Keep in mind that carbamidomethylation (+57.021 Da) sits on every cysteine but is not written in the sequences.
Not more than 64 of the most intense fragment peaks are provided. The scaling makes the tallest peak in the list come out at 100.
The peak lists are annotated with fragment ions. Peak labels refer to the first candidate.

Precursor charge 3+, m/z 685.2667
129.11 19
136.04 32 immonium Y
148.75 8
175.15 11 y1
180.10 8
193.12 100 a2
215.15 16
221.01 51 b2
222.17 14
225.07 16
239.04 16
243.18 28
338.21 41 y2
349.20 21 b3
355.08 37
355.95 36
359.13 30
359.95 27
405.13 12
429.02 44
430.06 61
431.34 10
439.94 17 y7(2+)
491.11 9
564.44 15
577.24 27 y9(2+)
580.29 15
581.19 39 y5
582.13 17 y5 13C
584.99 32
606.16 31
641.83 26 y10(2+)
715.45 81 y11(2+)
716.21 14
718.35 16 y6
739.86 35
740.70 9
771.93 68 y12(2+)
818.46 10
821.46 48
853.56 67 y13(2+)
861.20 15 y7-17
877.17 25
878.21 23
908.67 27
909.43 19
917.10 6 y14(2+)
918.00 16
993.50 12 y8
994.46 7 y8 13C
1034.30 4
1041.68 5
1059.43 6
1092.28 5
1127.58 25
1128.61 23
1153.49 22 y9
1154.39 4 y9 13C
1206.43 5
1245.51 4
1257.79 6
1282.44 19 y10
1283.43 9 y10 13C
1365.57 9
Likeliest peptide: GYQYLM(ox)ECDCHGGEYR [99%]
PTMs: oxidation on M6
Molecular formula: C85H120N24O30S3
Calculated mass: 2052.7764 Da
Share of listed intensity explained: 47%
Cleavages seen: 12 of 15
Organism: Danio rerio
Observed mass: 2052.778 Da

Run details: The sample was sourced from Danio rerio. Sample conditions: material: extracellular vesicles. Digestion protease: trypsin. Setup: LTQ Orbitrap, HCD. The fragment scans are low resolution (about ±0.5 m/z).